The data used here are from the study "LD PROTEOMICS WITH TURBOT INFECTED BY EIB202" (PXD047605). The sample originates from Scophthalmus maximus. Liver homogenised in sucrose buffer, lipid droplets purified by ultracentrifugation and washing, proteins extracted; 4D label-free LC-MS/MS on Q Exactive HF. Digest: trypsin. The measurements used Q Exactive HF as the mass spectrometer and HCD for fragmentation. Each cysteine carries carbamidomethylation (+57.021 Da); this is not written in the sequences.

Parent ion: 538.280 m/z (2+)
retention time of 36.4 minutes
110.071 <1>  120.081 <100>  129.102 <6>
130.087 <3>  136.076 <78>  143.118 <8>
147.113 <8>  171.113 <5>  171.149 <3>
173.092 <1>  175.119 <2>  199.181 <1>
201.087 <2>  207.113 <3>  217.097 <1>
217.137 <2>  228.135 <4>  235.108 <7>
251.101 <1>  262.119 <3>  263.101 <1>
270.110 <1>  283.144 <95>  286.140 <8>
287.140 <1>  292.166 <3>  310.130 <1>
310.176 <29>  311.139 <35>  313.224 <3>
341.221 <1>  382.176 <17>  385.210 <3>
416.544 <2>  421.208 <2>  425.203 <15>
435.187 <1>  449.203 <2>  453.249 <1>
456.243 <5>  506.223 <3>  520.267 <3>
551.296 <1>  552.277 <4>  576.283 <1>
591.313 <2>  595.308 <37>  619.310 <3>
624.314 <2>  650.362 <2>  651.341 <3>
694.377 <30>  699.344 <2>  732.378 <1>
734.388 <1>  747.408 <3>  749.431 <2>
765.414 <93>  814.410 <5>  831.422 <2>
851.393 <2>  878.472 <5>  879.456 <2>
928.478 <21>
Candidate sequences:
* FYAVGIDYK 0.90
Modifications: none; Chemical formula: C53H74N10O14; Calculated monoisotopic mass: 1074.5386 Da; Bonds covered: 7 of 8; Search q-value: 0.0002; Neutral mass: 1074.545 Da
Interpreted peaks:
mz,ion
120.08,immonium F
283.14,a_2
765.41,y_7
136.08,immonium Y
595.31,y_5
311.14,b_2
694.38,y_6
310.18,y_2
928.48,y_8
382.18,b_3
425.20,y_3
147.11,y_1
286.14,internal GID
143.12,internal AV-CO
235.11,internal YA
129.10,y_1-H2O
171.11,internal AV
228.14,internal AVG
385.21,internal VGID
207.11,internal YA-CO
292.17,y_2-H2O
130.09,y_1-NH3
747.41,y_7-H2O
449.20,internal GIDY
341.22,internal AVGI